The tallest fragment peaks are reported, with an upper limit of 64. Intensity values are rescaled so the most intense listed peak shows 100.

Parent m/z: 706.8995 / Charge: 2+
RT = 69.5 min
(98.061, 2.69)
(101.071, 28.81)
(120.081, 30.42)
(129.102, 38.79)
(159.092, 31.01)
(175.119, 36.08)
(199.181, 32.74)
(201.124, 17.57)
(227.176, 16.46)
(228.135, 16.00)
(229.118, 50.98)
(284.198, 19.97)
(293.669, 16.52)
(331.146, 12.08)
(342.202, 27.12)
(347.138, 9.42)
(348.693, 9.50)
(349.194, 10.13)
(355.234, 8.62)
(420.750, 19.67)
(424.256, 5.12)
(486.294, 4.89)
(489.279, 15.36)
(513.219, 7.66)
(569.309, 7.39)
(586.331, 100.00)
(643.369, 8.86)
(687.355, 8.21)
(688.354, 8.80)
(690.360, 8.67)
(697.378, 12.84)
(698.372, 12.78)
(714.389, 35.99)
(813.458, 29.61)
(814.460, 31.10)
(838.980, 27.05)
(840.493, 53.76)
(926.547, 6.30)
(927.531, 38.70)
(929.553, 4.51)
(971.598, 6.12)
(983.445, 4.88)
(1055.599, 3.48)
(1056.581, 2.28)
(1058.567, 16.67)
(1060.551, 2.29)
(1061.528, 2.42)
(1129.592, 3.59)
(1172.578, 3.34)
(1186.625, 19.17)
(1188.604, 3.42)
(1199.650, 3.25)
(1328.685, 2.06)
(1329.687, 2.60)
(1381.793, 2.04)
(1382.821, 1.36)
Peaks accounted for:
175.119 → y1
199.181 → a2
227.176 → b2
284.198 → b3
347.138 → internal GAMS
355.234 → b4
420.750 → y8++
840.493 → y8
927.531 → y9
1058.567 → y10
1186.625 → y12
Best hit: LLGAMSPPSLGTLR (probable)
Molecular formula: C62H109N17O18S
Theoretical neutral mass: 1411.7857 Da
Matched intensity: 29%
Bonds covered: 6 of 13
Protein: Exonuclease 1 (Exo1, Q9QZ11)
Organism: Mus musculus
Order taken from the database: P7-L13

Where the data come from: In terms of species, the sample is from Mus musculus. Proteolytic enzyme: trypsin. For these measurements the instrument was Q Exactive HF-X and fragmentation was done by HCD.